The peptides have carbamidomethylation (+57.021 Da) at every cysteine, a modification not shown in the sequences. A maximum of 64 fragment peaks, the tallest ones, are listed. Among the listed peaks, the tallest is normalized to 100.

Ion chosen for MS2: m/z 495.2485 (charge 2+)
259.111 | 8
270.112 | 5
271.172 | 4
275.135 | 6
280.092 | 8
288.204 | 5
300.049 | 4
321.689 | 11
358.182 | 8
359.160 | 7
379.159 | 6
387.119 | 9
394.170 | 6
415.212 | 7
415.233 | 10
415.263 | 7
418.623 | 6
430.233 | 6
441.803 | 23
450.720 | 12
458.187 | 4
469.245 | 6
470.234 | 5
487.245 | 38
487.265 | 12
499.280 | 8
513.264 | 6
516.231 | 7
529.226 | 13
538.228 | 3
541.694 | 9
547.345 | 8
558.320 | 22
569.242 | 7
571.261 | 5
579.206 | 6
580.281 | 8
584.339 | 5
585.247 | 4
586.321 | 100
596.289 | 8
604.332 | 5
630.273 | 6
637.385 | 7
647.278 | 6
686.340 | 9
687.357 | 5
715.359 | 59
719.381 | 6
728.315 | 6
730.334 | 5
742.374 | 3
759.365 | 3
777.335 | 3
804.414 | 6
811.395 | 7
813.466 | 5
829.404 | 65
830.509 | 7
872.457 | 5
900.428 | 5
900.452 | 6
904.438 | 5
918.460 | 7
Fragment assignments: 275.135 -> y3 +NAA, 271.172 -> b3 +KAA, 487.245 -> b5 +TD, 586.321 -> b6 +V, 715.359 -> b7 +E, 358.182 -> b7++, 829.404 -> b8 +N, 415.212 -> b8++, 900.452 -> b9 +A, 450.720 -> b9++, 469.245 -> b5-H2O, 470.234 -> b5-NH3, 811.395 -> b8-H2O, 558.320 -> a6, 458.187 -> DVEN internal
Top candidate: KAATDVENAA - 0.98
Calculated monoisotopic mass: 988.4825 Da; Precursor error: -0.1 ppm; Explained intensity: 51%; Neutral mass: 988.482 Da; Termini: one end was not made by the enzyme; Stretches of unproven order: K1-A3, T4-D5

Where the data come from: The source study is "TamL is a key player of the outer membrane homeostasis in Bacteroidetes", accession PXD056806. This one is from Flavobacterium johnsoniae. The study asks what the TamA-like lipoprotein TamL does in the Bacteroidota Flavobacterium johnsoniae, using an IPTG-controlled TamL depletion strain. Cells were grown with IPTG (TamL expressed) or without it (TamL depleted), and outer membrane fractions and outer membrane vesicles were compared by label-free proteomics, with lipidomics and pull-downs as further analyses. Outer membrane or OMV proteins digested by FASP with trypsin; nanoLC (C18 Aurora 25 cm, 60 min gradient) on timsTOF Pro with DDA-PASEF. Sample details: medium: CYE medium. Digestion: trypsin. The mass spectrometer was timsTOF Pro.